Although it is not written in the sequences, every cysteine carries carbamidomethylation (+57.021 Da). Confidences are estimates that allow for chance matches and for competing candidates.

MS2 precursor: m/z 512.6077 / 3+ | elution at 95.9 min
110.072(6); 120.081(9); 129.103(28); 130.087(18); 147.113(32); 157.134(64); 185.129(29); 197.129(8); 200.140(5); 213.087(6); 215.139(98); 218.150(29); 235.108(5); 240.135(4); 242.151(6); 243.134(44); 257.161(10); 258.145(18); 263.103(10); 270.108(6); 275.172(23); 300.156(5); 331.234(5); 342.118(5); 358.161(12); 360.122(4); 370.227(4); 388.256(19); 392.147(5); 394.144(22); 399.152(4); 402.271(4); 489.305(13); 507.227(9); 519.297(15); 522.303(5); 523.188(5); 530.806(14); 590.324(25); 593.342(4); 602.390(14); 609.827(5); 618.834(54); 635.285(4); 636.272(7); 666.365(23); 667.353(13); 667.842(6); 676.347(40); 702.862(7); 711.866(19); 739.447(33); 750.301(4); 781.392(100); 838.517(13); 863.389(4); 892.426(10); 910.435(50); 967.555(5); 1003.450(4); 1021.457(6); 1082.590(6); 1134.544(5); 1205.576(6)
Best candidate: LADGPDEVHLSAIAK
Conf.: firm, 99%
Modifications: none
Theoretical neutral mass: 1534.7991 Da
Mass error: +1.4 ppm
Matched intensity: 45%
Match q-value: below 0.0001
Protein match: Acyl-CoA dehydrogenase family member 11 (Acad11, Q80XL6)
Interpreted peaks:
imm. H 110.07
y1-18 129.10
y1-17 130.09
y1 147.11
a2 157.13
b2 185.13
y2-18 200.14
internal PD 213.09
y2 218.15
internal DGP 270.11
b3 300.16
y3 331.23
y7^2 370.23
internal GPDE 399.15
y4 402.27
y5 489.31
y11^2 590.32
y6 602.39
y12-18^2 609.83
y12^2 618.83
y13^2 676.35
y14-18^2 702.86
y14^2 711.87
y7 739.45
y8 838.52
y9 967.56
y10 1082.59
b11 1134.54
b12 1205.58
Probable co-eluting peptide: LEDFMIQK (2+), giving b2 243.13, y2 275.17, b3 358.16, y3 388.26, y4 519.30, b5 636.27, y5 666.37, y6 781.39, y7 910.44

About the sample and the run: The sample comes from Mus musculus. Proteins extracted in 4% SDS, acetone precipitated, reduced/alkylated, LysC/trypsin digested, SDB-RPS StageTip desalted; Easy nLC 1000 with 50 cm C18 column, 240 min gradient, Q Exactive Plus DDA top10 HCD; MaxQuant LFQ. Conditions of this sample: material: primary hepatocytes; genotype: liver-specific Cluh knockout. Protease: trypsin. Method used for fragmentation: HCD.